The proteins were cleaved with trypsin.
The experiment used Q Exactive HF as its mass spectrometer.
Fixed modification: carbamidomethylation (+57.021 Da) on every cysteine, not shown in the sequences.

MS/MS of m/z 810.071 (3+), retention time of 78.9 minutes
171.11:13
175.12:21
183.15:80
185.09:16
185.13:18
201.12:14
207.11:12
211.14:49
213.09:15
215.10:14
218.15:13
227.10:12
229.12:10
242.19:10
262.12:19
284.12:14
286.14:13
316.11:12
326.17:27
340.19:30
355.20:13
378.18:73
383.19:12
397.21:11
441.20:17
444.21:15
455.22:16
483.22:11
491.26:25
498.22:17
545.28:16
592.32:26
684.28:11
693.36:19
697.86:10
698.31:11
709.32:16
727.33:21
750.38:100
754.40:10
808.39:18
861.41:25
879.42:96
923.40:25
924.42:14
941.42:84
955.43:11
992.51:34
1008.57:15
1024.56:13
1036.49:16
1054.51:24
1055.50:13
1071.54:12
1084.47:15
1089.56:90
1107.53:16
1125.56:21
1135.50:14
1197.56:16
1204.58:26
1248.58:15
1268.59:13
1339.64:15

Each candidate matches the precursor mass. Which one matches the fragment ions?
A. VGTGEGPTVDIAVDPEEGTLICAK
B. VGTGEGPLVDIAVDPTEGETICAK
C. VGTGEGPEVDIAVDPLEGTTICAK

Best fit: C
Per candidate, the matched b and y ions number 4 for A, 5 for B and 16 for C.

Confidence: 99%
Fragment ions:
int. AV 171.11
int. PL-CO 183.15
int. DP-CO 185.09
int. IA 185.13
y2-NH3 201.12
int. PL 211.14
int. DP 213.09
int. VD 215.10
y2 218.15
int. PE 227.10
int. EV 229.12
int. EGP 284.12
int. AVD 286.14
int. PEV 326.17
int. PLE 340.19
y3 378.18
int. GPEV 383.19
int. PLEG 397.21
int. PEVD 441.20
b5 444.21
int. DPLE 455.22
b6-H2O 483.22
y4 491.26
y10(2+) 545.28
y5 592.32
y6 693.36
b8-H2O 709.32
b8 727.33
y7 750.38
b9-H2O 808.39
y8-H2O 861.41
y8 879.42
b10-H2O 923.40
b10 941.42
y9 992.51
b11-H2O 1036.49
b11 1054.51
y10-H2O 1071.54
y10 1089.56
b12-H2O 1107.53
y11 1204.58
b14 1339.64